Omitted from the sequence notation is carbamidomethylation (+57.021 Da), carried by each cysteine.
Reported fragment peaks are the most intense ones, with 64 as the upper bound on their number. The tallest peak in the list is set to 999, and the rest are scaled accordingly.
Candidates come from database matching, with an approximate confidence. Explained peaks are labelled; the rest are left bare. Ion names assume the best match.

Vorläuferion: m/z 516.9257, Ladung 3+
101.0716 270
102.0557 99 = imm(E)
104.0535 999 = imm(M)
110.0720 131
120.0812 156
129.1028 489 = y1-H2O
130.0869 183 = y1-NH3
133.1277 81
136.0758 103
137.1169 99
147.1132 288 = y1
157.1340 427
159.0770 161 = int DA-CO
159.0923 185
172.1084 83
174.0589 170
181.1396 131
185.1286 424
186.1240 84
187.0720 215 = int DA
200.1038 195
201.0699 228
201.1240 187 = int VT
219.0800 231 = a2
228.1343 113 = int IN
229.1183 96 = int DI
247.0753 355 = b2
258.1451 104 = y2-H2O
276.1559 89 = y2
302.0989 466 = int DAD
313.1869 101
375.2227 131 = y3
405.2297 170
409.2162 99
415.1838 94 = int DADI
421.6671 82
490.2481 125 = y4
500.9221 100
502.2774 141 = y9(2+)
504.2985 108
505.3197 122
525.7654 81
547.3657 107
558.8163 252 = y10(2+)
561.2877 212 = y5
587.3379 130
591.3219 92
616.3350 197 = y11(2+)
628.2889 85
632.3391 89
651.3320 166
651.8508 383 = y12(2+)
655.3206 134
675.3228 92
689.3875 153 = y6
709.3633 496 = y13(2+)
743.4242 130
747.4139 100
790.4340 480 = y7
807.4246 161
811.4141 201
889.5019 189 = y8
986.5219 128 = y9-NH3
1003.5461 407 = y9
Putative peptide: MDADINVTKADVEK
How sure: confident
Modified residues: none
Elemental formula: C64H109N17O25S
Theoretical neutral mass: 1547.7501 Da
Cleavages seen: 13 of 13
Organism: Homo sapiens
Neutral mass: 1547.755 Da
Order not shown by the fragments: none

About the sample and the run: The sample was sourced from Homo sapiens. Experimental condition: extract: whole proteome; method: triplex SILAC (light/medium/heavy), basic reversed-phase fractionation, Q Exactive; silac mix: light DMSO, medium lenalidomide 1 uM, heavy lenalidomide 10 uM; fraction: 12. Cleaved with trypsin. Peptides were fragmented with HCD.